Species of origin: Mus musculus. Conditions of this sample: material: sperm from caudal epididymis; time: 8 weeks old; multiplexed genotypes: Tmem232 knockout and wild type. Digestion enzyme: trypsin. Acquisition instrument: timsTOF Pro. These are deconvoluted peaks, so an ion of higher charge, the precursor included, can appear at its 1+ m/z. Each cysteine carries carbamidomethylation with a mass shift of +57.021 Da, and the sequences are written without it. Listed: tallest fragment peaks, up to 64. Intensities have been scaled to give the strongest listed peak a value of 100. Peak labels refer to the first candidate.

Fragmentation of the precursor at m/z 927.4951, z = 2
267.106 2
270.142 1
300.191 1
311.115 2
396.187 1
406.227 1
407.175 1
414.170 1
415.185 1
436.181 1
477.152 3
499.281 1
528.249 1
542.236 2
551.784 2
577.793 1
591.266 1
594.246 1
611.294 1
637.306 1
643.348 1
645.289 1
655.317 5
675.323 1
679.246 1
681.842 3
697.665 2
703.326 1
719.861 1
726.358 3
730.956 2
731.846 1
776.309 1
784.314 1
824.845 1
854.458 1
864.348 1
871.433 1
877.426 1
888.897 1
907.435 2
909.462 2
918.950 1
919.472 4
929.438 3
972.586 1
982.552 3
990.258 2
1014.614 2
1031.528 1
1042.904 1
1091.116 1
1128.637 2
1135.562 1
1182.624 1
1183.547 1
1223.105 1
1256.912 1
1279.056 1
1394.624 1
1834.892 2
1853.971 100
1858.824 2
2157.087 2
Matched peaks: y10 (1128.637), b3 +FHE (414.170), b4 +Q (542.236), b5 +I (655.317), b6 +A (726.358), y11-17 (1182.624), b5-18 (637.306), b10-18 (1135.562), parent (1853.971)
Leading candidate: FHEQIADLQAQIAELK
How sure: weak, 45%
Close rivals: none